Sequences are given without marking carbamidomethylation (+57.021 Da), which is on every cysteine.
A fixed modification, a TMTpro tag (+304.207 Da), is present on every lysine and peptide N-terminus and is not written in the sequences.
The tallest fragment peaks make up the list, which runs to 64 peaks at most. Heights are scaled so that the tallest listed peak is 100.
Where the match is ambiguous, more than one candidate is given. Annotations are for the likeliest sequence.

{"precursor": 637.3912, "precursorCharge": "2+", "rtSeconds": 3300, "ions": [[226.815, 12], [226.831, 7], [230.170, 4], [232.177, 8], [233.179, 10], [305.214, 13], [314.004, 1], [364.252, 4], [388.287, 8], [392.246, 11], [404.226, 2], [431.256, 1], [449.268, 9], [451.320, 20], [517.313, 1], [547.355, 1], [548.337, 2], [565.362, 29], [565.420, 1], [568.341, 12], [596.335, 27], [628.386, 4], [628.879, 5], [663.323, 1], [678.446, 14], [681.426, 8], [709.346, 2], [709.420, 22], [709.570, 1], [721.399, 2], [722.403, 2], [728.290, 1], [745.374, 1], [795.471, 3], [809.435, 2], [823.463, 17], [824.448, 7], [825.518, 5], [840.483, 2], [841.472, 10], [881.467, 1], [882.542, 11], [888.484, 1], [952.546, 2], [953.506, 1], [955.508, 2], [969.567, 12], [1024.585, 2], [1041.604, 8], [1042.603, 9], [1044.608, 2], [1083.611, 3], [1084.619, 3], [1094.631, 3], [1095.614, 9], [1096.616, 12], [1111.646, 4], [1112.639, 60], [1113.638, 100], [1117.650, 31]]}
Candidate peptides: unidentified

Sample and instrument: Digestion protease: trypsin. The data come from Orbitrap Fusion Lumos.